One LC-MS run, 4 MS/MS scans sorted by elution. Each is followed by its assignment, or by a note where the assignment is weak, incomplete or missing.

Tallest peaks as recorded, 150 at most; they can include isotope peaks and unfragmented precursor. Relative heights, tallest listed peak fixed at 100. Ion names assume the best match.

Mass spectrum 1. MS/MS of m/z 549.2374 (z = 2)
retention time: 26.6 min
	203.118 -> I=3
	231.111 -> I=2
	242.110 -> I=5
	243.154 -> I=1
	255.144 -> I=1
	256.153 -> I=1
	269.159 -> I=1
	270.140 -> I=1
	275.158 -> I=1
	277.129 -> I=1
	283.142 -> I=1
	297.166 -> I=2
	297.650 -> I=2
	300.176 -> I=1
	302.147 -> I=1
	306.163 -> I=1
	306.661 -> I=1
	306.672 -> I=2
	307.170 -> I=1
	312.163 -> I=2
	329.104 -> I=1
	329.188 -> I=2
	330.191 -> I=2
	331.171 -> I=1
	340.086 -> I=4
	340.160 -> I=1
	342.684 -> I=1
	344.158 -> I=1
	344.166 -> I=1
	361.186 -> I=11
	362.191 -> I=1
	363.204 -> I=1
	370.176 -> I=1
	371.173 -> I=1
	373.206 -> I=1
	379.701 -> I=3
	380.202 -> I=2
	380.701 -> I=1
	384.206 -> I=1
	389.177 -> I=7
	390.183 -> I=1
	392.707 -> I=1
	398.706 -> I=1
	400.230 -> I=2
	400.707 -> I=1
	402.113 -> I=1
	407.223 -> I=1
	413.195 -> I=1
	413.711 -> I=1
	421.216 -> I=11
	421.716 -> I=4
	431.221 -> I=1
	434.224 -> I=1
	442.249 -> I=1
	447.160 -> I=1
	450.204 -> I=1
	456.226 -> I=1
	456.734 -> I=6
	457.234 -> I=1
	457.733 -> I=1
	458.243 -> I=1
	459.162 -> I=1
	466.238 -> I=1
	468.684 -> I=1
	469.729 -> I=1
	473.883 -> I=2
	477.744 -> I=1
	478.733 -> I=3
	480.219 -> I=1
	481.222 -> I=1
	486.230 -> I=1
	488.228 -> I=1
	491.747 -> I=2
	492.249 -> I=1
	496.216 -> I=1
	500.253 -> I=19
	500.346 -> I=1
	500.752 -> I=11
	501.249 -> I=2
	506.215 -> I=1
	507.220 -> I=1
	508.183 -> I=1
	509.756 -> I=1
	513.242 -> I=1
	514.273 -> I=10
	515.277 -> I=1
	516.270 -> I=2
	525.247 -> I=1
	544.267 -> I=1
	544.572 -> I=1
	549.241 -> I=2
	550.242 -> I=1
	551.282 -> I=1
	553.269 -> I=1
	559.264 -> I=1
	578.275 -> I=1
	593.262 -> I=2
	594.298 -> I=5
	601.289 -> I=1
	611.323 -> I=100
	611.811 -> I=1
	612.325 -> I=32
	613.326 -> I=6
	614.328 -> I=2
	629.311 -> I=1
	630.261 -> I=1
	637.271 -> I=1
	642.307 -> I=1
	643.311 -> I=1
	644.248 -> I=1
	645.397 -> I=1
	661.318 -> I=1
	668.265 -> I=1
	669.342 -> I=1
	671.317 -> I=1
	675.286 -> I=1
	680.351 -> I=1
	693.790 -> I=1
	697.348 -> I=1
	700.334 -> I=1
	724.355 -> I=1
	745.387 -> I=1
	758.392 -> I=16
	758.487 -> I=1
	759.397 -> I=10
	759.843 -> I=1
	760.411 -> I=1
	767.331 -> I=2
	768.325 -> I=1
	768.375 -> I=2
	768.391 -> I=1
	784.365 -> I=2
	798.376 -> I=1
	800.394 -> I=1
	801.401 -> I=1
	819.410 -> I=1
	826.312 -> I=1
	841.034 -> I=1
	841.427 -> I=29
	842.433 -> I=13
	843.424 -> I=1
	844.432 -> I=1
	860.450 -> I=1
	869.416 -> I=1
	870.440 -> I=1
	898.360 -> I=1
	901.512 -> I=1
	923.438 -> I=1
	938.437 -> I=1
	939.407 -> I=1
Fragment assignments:
* 329.188 = y3 +GPR
* 400.230 = y4 +A
* 514.273 = y5 +N
* 611.323 = y6 +P
* 306.163 = y6²⁺
* 758.392 = y7 +F
* 379.701 = y7²⁺
* 939.407 = y8 +T[+79.9663]
* 340.086 = b3 +SAT[+79.9663]
* 826.312 = b8
* 255.144 = y2-NH3
* 312.163 = y3-NH3
* 594.298 = y6-NH3
* 297.650 = y6-NH3²⁺
* 841.427 = y8-H3PO4
* 421.216 = y8-H3PO4²⁺
* 456.734 = y9-H3PO4²⁺
* 242.110 = b3-H3PO4
* 389.177 = b4-H3PO4
* 486.230 = b5-H3PO4
* 671.317 = b7-H3PO4
* 500.253 = parent-H3PO4²⁺
* 549.241 = parent²⁺
* 283.142 = internal PNA
* 340.160 = internal PNAG
* 380.202 = y7²⁺+i
* 380.701 = y7²⁺+2i
* 390.183 = b4-H3PO4+i
* 421.716 = y8-H3PO4²⁺+i
* 457.234 = y9-H3PO4²⁺+i
* 500.752 = parent-H3PO4²⁺+i
* 501.249 = parent-H3PO4²⁺+2i
* 515.277 = y5+i
* 612.325 = y6+i
* 613.326 = y6+2i
* 614.328 = y6+3i
* 759.397 = y7+i
* 842.433 = y8-H3PO4+i
Leading candidate: SAT[+79.9663]FPNAGPR
Estimated probability: 0.99
Other contenders: none in contention

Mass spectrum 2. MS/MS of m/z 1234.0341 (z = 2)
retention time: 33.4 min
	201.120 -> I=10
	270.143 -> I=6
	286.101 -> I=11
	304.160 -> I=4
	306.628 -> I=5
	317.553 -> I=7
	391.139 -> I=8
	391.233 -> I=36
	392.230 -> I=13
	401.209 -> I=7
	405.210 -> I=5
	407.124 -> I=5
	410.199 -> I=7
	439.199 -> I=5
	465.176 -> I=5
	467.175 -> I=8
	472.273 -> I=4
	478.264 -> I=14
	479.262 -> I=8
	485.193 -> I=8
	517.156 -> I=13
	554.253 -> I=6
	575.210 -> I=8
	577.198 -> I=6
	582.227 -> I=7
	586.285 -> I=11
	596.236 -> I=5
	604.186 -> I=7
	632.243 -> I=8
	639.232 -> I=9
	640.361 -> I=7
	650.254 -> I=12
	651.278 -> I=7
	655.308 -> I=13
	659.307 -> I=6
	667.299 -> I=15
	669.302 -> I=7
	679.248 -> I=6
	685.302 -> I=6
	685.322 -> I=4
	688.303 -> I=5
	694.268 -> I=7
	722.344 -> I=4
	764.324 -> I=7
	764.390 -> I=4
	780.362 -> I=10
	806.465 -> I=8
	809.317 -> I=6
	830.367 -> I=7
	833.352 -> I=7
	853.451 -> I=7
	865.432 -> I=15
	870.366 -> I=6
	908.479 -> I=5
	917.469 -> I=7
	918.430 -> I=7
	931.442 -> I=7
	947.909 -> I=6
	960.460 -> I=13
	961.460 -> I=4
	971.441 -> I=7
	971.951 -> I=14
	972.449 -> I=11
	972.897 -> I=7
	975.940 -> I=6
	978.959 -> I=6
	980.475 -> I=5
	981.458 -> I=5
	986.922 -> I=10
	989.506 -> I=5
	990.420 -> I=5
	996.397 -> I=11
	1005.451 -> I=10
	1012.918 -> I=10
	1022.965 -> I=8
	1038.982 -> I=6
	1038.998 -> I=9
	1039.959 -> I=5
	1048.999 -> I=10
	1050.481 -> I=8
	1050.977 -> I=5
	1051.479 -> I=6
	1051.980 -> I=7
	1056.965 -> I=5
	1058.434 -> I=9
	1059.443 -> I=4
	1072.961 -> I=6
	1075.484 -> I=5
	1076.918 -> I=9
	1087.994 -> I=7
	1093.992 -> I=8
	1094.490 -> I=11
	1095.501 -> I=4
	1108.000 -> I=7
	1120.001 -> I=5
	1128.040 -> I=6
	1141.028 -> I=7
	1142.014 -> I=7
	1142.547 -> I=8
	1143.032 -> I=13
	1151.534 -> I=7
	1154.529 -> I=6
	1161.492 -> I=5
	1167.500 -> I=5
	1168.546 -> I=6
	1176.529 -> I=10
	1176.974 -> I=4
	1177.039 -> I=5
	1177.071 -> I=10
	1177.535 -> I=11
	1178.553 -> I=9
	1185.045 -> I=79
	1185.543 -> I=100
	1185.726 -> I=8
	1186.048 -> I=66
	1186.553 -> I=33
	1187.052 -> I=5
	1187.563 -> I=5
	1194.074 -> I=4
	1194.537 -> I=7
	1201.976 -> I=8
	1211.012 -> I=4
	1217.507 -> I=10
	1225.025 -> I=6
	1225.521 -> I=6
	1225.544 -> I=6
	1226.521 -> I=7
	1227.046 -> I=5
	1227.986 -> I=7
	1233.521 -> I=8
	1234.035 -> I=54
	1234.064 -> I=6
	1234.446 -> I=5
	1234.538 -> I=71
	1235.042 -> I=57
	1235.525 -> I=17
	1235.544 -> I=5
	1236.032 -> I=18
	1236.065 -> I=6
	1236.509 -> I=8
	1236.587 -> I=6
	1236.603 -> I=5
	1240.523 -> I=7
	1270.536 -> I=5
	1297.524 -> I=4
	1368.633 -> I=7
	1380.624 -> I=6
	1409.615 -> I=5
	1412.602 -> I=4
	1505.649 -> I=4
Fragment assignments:
* 391.233 = y3 +PFK
* 478.264 = y4 +S
* 764.390 = y7 +ANT
* 865.432 = y8 +T
* 971.441 = y18²⁺
* 1050.481 = y20²⁺ +GT
* 1093.992 = y21²⁺ +S
* 1058.434 = b10
* 1142.014 = y22-NH3²⁺
* 270.143 = b3-H3PO4
* 960.460 = b10-H3PO4
* 586.285 = b12-H3PO4²⁺
* 1185.045 = parent-H3PO4²⁺
* 1225.025 = parent-H2O²⁺
* 1234.035 = parent²⁺
* 961.460 = b10-H3PO4+i
* 971.951 = y18²⁺+i
* 972.449 = y18²⁺+2i
* 1050.977 = y20²⁺+i
* 1051.479 = y20²⁺+2i
* 1051.980 = y20²⁺+3i
* 1059.443 = b10+i
* 1094.490 = y21²⁺+i
* 1185.543 = parent-H3PO4²⁺+i
* 1186.048 = parent-H3PO4²⁺+2i
* 1186.553 = parent-H3PO4²⁺+3i
* 1225.521 = parent-H2O²⁺+i
* 1234.538 = parent²⁺+i
* 1235.042 = parent²⁺+2i
* 1235.544 = parent²⁺+3i
Leading candidate: S[+79.9663]ISGTSTSEKPNSMDTANTSPFK
Estimated probability: 0.75
Other contenders: SIS[+79.9663]GTSTSEKPNSMDTANTSPFK (0.10)
Localization is not certain.

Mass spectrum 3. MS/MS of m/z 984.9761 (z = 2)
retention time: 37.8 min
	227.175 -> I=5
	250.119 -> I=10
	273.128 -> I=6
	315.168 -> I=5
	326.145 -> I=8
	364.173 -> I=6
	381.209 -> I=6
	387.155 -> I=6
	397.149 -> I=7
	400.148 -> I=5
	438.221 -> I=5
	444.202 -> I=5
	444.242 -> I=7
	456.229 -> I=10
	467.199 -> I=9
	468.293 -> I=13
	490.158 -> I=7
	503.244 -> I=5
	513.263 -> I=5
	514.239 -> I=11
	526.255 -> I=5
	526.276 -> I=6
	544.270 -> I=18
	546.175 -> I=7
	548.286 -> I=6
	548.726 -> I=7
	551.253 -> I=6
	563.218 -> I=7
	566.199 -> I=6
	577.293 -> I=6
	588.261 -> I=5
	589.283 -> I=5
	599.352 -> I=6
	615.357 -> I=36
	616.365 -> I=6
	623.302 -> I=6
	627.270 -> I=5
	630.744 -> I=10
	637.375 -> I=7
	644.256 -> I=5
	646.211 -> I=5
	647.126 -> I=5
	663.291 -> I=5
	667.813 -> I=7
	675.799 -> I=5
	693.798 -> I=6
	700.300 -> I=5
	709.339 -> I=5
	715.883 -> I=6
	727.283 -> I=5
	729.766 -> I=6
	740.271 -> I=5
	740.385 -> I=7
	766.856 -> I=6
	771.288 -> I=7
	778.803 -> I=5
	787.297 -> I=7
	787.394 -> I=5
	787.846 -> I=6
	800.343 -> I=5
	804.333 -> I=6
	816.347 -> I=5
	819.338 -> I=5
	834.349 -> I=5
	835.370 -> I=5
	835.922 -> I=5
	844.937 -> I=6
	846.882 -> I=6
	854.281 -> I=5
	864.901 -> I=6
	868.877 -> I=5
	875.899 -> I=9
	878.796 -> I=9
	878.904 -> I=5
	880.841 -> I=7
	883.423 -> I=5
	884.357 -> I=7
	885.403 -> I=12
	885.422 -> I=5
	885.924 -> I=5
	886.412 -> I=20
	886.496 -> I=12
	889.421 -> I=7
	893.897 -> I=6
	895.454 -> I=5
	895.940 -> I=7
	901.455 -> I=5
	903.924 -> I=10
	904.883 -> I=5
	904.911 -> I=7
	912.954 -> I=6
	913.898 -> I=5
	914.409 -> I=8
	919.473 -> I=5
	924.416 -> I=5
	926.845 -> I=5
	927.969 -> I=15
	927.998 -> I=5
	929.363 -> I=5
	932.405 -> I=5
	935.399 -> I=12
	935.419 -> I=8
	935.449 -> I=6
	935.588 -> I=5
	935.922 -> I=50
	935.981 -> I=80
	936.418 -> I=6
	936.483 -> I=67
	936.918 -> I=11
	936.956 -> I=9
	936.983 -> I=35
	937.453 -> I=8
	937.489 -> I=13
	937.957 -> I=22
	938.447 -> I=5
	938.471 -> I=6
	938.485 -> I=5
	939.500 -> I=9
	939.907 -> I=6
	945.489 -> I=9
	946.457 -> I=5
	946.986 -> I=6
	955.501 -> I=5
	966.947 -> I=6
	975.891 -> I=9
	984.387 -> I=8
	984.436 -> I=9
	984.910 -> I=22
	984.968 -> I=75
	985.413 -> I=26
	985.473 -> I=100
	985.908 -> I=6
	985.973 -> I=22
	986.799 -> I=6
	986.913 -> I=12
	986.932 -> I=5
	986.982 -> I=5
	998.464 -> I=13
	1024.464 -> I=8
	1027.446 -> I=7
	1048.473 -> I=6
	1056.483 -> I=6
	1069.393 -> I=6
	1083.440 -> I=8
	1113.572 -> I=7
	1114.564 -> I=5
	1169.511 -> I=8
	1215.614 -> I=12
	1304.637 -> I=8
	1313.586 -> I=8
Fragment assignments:
* 468.293 = y4
* 615.357 = y5 +F
* 787.394 = y7 +GD
* 1083.440 = y9 +S[+79.9663]E
* 935.449 = y16²⁺
* 315.168 = b3 +VTN
* 544.270 = b5 +QT
* 886.496 = b8 +LTK
* 1113.572 = y10-H3PO4
* 835.922 = y15-H3PO4²⁺
* 875.899 = y15-H2O²⁺
* 526.255 = b5-H2O
* 740.385 = b7-H2O
* 955.501 = b9-H3PO4
* 889.421 = b16-NH3²⁺
* 935.981 = parent-H3PO4²⁺
* 984.968 = parent²⁺
* 397.149 = internal TKS[+79.9663]
* 444.242 = internal QTLT
* 616.365 = y5+i
* 936.483 = parent-H3PO4²⁺+i
* 936.983 = parent-H3PO4²⁺+2i
* 937.489 = parent-H3PO4²⁺+3i
* 985.473 = parent²⁺+i
* 985.973 = parent²⁺+2i
Leading candidate: VTNQTLTKS[+79.9663]EGDFPVPR
Estimated probability: 0.95
Other contenders: none in contention

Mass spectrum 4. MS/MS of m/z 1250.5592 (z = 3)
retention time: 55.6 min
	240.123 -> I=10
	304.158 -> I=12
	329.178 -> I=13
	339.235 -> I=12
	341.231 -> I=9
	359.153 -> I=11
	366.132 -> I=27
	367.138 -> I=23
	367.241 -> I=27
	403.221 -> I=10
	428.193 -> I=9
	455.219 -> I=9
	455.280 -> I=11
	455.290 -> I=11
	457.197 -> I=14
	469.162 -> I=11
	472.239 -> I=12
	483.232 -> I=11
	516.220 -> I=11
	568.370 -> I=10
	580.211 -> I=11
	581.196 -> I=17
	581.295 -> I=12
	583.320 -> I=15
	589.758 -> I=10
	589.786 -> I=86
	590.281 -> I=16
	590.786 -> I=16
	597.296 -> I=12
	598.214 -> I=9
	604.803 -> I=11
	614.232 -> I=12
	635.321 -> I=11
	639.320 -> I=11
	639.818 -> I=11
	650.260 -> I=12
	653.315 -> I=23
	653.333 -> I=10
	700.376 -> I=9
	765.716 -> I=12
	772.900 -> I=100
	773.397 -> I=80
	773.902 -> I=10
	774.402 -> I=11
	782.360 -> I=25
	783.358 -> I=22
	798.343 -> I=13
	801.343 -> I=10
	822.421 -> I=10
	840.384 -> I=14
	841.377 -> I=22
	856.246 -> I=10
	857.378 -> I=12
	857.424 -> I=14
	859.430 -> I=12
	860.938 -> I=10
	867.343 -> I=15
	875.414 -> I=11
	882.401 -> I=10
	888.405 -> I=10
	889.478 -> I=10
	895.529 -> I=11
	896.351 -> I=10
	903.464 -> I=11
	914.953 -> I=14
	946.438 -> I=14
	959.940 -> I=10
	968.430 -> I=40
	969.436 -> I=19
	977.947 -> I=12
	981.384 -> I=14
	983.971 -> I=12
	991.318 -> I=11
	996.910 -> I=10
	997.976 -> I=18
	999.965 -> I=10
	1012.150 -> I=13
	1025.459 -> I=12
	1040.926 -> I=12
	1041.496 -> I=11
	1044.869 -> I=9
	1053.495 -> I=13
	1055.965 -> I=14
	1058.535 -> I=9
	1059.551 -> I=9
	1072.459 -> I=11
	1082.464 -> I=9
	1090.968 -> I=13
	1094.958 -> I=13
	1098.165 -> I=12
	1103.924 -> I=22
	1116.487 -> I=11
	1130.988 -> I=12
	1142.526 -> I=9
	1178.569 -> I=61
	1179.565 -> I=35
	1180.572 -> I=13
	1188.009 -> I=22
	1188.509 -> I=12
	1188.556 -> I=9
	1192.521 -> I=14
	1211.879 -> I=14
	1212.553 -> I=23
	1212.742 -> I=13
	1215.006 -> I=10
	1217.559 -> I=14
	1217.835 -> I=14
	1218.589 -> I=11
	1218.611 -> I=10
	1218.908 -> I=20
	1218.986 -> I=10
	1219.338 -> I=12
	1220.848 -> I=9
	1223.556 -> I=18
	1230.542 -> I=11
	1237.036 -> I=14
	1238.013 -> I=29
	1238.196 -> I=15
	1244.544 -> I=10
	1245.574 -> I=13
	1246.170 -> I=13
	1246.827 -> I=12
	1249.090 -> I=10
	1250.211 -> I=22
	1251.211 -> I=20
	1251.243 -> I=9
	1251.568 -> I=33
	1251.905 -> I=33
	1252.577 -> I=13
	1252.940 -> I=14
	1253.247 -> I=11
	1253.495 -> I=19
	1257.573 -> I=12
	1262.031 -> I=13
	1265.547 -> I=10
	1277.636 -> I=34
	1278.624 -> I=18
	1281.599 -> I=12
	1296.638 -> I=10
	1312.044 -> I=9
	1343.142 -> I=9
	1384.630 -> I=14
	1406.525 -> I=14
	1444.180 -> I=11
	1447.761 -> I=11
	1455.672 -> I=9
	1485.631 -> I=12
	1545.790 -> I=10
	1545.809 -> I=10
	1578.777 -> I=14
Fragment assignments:
* 304.158 = y2 +ER
* 403.221 = y3 +V
* 1178.569 = y10
* 589.786 = y10²⁺
* 1277.636 = y11 +V
* 639.320 = y11²⁺
* 1447.761 = y13 +AV
* 772.900 = y14²⁺ +P
* 822.421 = y15²⁺ +V
* 457.197 = b4
* 653.315 = b6 +PV
* 782.360 = b7 +E
* 968.430 = b9 +DA
* 1025.459 = b10 +G
* 1223.556 = b12 +PT
* 635.321 = b6-H2O
* 1244.544 = parent-H2O³⁺
* 590.281 = internal PLSEY
* 639.818 = y11²⁺+i
* 773.397 = y14²⁺+i
* 773.902 = y14²⁺+2i
* 774.402 = y14²⁺+3i
* 783.358 = b7+i
* 969.436 = b9+i
* 1179.565 = y10+i
* 1180.572 = y10+2i
Leading candidate: QEQAPVEDAGPTGANEDDS[+79.9663]DVPAVVPLSEYDAVER
Estimated probability: 0.60
Other contenders: QEQAPVEDAGPT[+79.9663]GANEDDSDVPAVVPLSEYDAVER (0.25)
Localization is not certain.

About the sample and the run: Sample origin: Homo sapiens. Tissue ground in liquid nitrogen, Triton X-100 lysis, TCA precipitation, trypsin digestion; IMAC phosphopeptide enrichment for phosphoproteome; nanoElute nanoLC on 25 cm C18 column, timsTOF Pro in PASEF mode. Protein cleavage by trypsin.